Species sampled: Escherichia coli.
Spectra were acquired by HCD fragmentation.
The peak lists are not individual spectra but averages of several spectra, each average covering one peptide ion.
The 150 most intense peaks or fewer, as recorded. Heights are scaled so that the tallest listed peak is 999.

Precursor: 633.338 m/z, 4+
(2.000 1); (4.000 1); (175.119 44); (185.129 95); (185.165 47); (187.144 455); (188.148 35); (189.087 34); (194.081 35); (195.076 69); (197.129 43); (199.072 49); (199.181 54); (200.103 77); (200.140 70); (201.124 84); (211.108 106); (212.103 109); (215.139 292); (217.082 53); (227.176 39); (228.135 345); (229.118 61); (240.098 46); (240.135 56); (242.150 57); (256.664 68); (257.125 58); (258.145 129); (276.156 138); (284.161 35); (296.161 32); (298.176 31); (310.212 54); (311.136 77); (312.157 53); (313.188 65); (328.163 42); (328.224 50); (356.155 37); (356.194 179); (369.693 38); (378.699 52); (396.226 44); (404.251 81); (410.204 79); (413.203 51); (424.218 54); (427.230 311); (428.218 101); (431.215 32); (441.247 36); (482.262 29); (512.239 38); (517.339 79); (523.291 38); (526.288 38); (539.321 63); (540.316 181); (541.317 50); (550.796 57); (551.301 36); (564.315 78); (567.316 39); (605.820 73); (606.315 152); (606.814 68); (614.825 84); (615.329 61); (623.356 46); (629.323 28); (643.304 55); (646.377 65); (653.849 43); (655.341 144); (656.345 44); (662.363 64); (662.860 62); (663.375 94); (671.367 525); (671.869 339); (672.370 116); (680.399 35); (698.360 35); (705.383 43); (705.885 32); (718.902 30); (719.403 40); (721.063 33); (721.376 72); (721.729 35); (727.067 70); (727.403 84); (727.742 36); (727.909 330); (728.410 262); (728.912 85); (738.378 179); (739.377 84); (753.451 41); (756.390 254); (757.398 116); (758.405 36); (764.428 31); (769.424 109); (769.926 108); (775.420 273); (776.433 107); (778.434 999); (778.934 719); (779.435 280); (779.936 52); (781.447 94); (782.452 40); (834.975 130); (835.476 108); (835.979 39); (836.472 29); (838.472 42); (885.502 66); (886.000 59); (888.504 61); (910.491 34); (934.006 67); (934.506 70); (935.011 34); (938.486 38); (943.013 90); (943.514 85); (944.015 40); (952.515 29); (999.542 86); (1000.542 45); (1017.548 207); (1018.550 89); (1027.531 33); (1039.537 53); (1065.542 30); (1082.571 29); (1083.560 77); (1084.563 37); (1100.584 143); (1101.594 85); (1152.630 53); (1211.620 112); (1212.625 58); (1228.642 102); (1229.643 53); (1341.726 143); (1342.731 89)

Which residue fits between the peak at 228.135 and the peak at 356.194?
Measured gap 128.059 versus residue mass 128.059: a match to glutamine (Q).

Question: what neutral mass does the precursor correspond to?
Mass (neutral) 2529.323 Da, computed as (m/z − 1.00728) × 4.

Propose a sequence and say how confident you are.
VQQAIDTIT[+42.0106]LLQM[+15.9949]EIEELKEK - 99%

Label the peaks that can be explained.
* 276.156 = y2
* 404.251 = y3
* 517.339 = y4
* 646.377 = y5
* 775.420 = y6
* 888.504 = y7
* 1017.548 = y8
* 228.135 = b2
* 356.194 = b3
* 427.230 = b4
* 540.316 = b5
* 655.341 = b6
* 756.390 = b7
* 258.145 = y2-18
* 999.542 = y8-18
* 1100.584 = y9-64
* 1228.642 = y10-64
* 1341.726 = y11-64
* 211.108 = b2-17
* 410.204 = b4-17
* 523.291 = b5-17
* 738.378 = b7-18
* 200.140 = a2
* 313.188 = int. QAI
* 328.163 = int. QQA
* 428.218 = int. QAID
* 441.247 = int. QQAI
* 541.317 = b5 M+1
* 656.345 = b6 M+1
* 739.377 = b7-18 M+1
* 757.398 = b7 M+1
* 758.405 = b7 M+2
* 776.433 = y6 M+1
* 1000.542 = y8-18 M+1
* 1018.550 = y8 M+1
* 1101.594 = y9-64 M+1
* 1229.643 = y10-64 M+1
* 1342.731 = y11-64 M+1

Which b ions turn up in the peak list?
b2, b3, b4, b5, b6 and b7.

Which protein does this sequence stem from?
Cell division protein ZapB (zapB, P0AF36), residues 15 to 35.

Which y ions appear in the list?
y2, y3, y4, y5, y6, y7 and y8.

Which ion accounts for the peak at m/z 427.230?
m/z 427.230 is b4: the first 4 residues (VQQA), charge 1+.